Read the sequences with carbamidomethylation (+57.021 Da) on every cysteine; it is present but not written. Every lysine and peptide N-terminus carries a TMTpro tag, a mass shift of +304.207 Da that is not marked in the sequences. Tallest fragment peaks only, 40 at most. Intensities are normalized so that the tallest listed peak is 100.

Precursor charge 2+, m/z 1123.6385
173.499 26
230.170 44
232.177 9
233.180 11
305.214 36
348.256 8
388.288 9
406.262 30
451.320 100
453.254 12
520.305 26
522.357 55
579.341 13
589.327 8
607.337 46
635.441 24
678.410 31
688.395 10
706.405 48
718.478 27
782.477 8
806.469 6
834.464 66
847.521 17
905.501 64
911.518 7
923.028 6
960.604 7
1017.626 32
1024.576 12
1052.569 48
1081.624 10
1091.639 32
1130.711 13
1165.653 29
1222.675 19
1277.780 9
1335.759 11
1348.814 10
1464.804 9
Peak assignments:
* 451.320 = y1 +K
* 522.357 = y2 +A
* 635.441 = y3 +L
* 782.477 = y4 +M[Oxidation]
* 911.518 = y5 +E
* 1081.624 = y7 +GL
* 406.262 = b1 +T
* 520.305 = b2 +N
* 607.337 = b3 +S
* 706.405 = b4 +V
* 834.464 = b5 +Q
* 905.501 = b6 +A
* 1052.569 = b7 +F
* 1165.653 = b8 +L
* 1222.675 = b9 +G
* 1335.759 = b10 +L
* 1464.804 = b11 +E
* 718.478 = y4-CH4SO
* 847.521 = y5-CH4SO
* 960.604 = y6-CH4SO
* 1017.626 = y7-CH4SO
* 1130.711 = y8-CH4SO
* 1277.780 = y9-CH4SO
* 1348.814 = y10-CH4SO
* 589.327 = b3-H2O
* 688.395 = b4-H2O
* 579.341 = a3
* 678.410 = a4
* 806.469 = a5
* 1024.576 = a7
* 1091.639 = prec-CH4SO²⁺
* 305.214 = whole tag
Call: TNSVQAFLGLEM[Oxidation]LAK (confidence 99%)
Theoretical neutral mass: 2245.2637 Da | Error: -0.6 ppm | Intensity explained: 87% | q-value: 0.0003 | Order taken from the database: none

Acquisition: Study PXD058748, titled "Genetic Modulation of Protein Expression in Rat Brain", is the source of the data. This one is from Rattus norvegicus. Experimental condition: material: whole brain. The sample was digested using trypsin. The instrument was Orbitrap Fusion, and the fragmentation method was HCD.